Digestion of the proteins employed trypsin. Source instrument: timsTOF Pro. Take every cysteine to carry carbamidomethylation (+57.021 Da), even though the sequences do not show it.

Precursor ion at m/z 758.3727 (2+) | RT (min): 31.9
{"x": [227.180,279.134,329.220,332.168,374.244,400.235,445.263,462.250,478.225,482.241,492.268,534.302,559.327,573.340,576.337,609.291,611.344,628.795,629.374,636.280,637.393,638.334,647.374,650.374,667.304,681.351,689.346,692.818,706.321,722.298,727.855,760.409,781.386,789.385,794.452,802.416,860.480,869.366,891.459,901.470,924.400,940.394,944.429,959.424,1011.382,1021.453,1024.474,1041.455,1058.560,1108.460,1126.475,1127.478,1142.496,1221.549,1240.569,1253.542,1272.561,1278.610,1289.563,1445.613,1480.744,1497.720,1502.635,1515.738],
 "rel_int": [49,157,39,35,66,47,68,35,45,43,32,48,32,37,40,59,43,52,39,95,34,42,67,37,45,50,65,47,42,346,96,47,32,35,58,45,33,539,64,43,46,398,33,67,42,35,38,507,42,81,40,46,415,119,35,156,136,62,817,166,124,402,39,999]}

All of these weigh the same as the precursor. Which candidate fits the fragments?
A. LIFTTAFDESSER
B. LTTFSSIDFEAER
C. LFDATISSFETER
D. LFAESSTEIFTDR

A, LIFTTAFDESSER. How many b and y ions match? 11 for A, 0 for B, 0 for C and 0 for D.

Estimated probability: 99%
Labelled peaks:
478.225 → y4
722.298 → y6
869.366 → y7
940.394 → y8
1041.455 → y9
1142.496 → y10
1289.563 → y11
374.244 → b3
576.337 → b5
647.374 → b6
794.452 → b7
1272.561 → y11-NH3
636.280 → y11-H2O++
692.818 → y12-H2O++
629.374 → b6-H2O
891.459 → b8-H2O
1515.738 → precursor